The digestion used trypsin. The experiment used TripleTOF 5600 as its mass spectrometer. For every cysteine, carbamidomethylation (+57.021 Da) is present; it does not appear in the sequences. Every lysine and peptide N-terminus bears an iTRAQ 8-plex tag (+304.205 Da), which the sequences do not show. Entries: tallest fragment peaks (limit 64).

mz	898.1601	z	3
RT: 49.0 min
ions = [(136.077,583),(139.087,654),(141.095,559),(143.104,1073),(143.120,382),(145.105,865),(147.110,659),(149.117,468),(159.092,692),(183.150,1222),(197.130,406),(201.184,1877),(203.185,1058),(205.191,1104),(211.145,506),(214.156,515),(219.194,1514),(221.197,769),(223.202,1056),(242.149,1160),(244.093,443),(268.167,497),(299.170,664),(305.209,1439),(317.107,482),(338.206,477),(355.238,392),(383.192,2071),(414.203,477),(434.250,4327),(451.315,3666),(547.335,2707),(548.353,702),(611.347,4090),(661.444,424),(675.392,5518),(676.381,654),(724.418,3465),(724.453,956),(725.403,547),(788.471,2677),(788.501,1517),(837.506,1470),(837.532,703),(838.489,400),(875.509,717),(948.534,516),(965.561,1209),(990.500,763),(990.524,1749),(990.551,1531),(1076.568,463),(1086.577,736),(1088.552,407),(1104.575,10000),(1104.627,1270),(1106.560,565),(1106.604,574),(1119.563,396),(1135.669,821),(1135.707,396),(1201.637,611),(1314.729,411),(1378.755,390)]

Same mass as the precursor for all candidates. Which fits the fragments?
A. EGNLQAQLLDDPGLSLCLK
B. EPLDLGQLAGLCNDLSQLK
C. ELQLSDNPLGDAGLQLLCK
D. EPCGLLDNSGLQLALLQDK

C
For the b and y ions, the match counts are 4 for A, 2 for B, 16 for C and 2 for D.

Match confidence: very strong, 99%
Identified fragments: int(LQ) at 242.15; int(GDA) at 244.09; int(GLQ) at 299.17; tag ion at 305.21; int(SDN) at 317.11; int(PLGD) at 383.19; b1 at 434.25; y1 at 451.32; b2 at 547.34; y2 at 611.35; b3 at 675.39; y3 at 724.42; b4 at 788.47; y4 at 837.51; b5 at 875.51; y5-NH3 at 948.53; y5 at 965.56; b6 at 990.55; b7-H2O at 1086.58; b7 at 1104.58; y7 at 1135.67; b8 at 1201.64; b9 at 1314.73; y10 at 1378.76